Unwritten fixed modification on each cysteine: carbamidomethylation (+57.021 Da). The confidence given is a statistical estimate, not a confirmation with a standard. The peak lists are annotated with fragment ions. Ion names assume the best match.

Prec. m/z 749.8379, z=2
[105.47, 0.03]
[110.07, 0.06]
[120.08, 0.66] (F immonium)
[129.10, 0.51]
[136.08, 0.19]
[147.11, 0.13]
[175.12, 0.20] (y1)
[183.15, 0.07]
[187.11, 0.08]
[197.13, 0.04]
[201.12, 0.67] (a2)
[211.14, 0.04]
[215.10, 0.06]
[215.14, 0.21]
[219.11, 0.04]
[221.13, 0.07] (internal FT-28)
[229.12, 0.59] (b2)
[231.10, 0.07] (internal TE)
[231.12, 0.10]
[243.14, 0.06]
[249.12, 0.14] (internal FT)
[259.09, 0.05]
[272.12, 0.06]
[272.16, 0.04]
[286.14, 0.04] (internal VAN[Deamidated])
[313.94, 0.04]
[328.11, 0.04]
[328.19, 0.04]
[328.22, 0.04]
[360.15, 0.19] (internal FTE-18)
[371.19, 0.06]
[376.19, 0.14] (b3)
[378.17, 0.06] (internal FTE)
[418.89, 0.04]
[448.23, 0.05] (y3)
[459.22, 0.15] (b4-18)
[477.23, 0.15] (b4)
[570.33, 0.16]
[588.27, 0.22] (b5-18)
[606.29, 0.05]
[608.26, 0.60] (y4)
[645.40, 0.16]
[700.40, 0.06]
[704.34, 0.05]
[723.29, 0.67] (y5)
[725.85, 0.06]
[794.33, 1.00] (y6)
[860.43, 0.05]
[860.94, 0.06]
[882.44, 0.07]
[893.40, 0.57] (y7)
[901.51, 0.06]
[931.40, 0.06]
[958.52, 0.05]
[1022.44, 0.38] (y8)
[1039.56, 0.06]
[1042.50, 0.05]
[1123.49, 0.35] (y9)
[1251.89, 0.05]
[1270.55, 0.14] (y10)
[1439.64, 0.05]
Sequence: DIFTEVAN[Deamidated]CCIR
Estimated probability: 0.99
PTMs: deamidation on N8; Precursor error: +1.4 ppm; Share of listed intensity explained: 69%; Bond coverage: 9 of 11; Protein match: E3 ubiquitin-protein ligase HUWE1 (HUWE1, Q7Z6Z7); Organism: Homo sapiens; Observed mass: 1497.661 Da; Residues the ladder does not order: D1-I2, C10-I11

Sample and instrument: Source organism: Homo sapiens. The sample: run type: fraction series; strain: MHCC97H; material: cells; health: hepatocellular carcinoma; method: Q Exactive, data-dependent LC-MS/MS; fraction: fraction 23. Dissociation method: HCD.